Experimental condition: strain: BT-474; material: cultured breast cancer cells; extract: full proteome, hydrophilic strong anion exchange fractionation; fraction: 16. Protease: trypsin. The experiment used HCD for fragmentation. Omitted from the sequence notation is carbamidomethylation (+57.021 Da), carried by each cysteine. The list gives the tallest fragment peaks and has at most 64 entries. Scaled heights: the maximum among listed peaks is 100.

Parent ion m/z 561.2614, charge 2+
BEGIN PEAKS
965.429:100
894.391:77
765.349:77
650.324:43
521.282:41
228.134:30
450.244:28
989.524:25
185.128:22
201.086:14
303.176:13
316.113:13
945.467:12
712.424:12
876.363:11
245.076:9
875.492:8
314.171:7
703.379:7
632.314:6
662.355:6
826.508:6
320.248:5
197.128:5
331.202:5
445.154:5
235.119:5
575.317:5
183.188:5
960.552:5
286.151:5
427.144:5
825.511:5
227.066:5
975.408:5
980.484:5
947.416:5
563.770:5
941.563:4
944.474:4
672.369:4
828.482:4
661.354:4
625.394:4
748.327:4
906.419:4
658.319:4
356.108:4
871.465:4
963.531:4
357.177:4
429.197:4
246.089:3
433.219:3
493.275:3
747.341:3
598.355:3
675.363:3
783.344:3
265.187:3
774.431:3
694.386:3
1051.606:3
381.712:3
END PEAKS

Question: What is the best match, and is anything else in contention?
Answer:
1. [Carbamyl]-LAEDEAFQR	very strong

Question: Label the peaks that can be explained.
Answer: 201.086 is internal AE; 227.066 is internal ED-H2O; 228.134 is b(2); 245.076 is internal ED; 286.151 is y(2)-NH3; 303.176 is y(2); 316.113 is internal AED; 357.177 is b(3); 433.219 is y(3)-NH3; 445.154 is internal AEDE; 450.244 is y(3); 521.282 is y(4); 632.314 is y(5)-H2O; 650.324 is y(5); 747.341 is y(6)-H2O; 748.327 is y(6)-NH3; 765.349 is y(6); 894.391 is y(7); 947.416 is b(8); 965.429 is y(8)

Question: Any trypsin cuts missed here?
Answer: No.